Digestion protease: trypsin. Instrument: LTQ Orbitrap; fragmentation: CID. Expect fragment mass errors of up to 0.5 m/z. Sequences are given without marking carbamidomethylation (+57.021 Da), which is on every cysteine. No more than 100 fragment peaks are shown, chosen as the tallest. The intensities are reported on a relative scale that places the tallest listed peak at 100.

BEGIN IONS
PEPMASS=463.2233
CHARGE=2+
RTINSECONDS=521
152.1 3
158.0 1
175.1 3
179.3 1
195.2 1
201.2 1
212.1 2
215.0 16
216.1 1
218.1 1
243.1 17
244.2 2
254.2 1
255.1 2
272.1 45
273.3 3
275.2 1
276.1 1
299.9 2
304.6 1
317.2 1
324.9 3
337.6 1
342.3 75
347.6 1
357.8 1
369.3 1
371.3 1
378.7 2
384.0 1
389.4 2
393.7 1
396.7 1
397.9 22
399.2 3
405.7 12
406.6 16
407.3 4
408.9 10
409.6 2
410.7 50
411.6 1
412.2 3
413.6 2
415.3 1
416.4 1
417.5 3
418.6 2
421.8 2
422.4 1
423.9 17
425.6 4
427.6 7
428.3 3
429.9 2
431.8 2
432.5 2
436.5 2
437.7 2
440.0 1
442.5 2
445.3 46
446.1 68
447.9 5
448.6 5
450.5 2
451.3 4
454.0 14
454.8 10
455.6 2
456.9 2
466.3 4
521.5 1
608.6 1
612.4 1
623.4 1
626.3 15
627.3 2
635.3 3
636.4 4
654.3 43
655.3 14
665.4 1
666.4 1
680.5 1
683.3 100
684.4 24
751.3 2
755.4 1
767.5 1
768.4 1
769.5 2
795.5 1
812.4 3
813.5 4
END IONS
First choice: LEGCGHPR
How sure: 0.99
Close rivals: none
Mods: only the fixed ones | Elemental formula: C37H60N14O12S | Theoretical neutral mass: 924.4236 Da | Backbone bonds with an ion: 6 of 7 | Source protein: Putative xanthine/uracil permease C887.17 (SPBC887.17, O94300) | Species: Schizosaccharomyces pombe | Observed mass: 924.432 Da | Order taken from the database: G5-H6
Interpreted peaks: 175.1 -> y1+; 466.3 -> y4+; 626.3 -> y5+; 683.3 -> y6+; 342.3 -> y6++; 812.4 -> y7+; 406.6 -> y7++; 243.1 -> b2+; 654.3 -> b6+; 255.1 -> y2-NH3+; 636.4 -> b6-H2O+; 215.0 -> a2+; 272.1 -> y2+ or a3+; 454.0 -> parent-H2O++; 627.3 -> y5+ 13C; 655.3 -> b6+ 13C; 684.4 -> y6+ 13C